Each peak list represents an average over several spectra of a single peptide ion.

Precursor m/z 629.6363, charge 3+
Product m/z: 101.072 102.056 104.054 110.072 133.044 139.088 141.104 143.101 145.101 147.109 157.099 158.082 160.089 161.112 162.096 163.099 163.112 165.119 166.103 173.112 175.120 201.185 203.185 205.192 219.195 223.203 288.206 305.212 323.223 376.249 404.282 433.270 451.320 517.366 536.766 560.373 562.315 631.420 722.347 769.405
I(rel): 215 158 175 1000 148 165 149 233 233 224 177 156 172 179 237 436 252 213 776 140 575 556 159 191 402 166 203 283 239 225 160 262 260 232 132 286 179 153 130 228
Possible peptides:
1. [iTRAQ8plex]-QEC[Carbamidomethyl]MQHNFSVFR: 0.90
Mods: an iTRAQ 8-plex tag on the N-terminus and carbamidomethylation on C3
From protein: Succinate dehydrogenase flavoprotein subunit (sdhA, P0AC41)
Residues: 464-475
Residues the ladder does not order: M4-H6, N7-F11
Assignments: 101.072: imm(Q), 102.056: imm(E), 104.054: imm(M), 110.072: imm(H), 133.044: imm(C(cam)), 175.120: y1, 305.212: whole tag, 433.270: b1, 562.315: b2, 722.347: b3, 769.405: y6

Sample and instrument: Species sampled: Escherichia coli. Acquired with HCD fragmentation.